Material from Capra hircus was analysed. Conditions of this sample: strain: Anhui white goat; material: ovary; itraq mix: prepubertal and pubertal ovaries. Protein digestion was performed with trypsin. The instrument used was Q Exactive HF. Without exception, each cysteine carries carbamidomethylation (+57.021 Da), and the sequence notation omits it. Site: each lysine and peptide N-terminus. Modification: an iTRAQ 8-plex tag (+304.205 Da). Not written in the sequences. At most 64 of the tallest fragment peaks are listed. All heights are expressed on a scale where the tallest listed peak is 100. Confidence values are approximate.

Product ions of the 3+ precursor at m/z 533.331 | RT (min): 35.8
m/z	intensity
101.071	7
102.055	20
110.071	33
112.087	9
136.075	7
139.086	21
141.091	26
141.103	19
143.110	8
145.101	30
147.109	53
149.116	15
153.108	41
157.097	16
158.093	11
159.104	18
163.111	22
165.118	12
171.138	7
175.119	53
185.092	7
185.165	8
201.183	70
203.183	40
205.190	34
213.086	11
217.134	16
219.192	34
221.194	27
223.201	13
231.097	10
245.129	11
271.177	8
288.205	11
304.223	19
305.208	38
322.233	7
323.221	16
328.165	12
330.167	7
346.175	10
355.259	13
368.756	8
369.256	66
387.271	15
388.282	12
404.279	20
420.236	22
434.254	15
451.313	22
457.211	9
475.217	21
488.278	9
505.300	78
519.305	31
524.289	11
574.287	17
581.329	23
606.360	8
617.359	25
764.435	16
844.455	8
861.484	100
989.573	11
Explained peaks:
175.119	y1
288.205	y2
387.271	y3
617.359	y5
764.435	y6
861.484	y7
369.256	b1^2
606.360	b5^2
158.093	y1-NH3
271.177	y2-NH3
844.455	y7-NH3
328.165	int PFT-H2O
330.167	int TEV
346.175	int PFT
475.217	int PFTE
574.287	int PFTEV
102.055	E immonium
112.087	R-NH3 immonium
Candidates:
#1 KPFTEVIR (99%)
Mods: only the fixed ones
Calculated monoisotopic mass: 1596.9813 Da
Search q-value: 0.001